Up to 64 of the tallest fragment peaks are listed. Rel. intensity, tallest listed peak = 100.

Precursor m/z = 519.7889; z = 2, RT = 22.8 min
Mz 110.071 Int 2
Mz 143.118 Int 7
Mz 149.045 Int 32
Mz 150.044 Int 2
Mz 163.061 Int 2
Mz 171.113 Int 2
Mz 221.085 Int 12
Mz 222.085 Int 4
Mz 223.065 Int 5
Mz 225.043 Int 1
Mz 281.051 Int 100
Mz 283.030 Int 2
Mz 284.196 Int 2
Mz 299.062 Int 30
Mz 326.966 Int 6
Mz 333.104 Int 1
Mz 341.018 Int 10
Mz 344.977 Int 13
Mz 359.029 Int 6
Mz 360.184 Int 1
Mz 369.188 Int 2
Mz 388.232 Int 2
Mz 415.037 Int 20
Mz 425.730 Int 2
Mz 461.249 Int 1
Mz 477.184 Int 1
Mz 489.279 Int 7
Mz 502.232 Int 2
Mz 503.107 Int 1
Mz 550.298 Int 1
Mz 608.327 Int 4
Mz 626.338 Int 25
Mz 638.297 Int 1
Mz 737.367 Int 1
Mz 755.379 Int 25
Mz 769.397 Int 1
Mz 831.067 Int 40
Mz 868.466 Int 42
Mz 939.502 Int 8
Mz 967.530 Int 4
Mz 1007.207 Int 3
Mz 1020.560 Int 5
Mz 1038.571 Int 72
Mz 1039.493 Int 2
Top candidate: AVIEHTNRV
Posterior probability: 0.99
Mods: none | Elemental formula: C44H75N15O14 | Bonds covered: 7 of 8 | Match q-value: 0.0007 | From protein: Glutamine--fructose-6-phosphate aminotransferase [isomerizing] 1 (GFPT1, Q06210) | Location: 283-291 | Observed mass: 1037.563 Da
Labelled peaks: 110.071 imm. H | 143.118 a2 | 171.113 b2 | 284.196 b3 | 369.188 y6-H2O^2 | 388.232 y3 | 425.730 y7-H2O^2 | 461.249 b8^2 | 489.279 y4 | 550.298 b5 | 608.327 y5-H2O | 626.338 y5 | 737.367 y6-H2O | 755.379 y6 | 868.466 y7 | 967.530 y8 | 1038.571 precursor

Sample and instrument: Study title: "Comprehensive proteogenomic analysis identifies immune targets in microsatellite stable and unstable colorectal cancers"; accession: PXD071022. Sample organism: Homo sapiens. These peptides were analyzed without prior protease digestion. Tandem mass spectra were obtained on Orbitrap Ascend.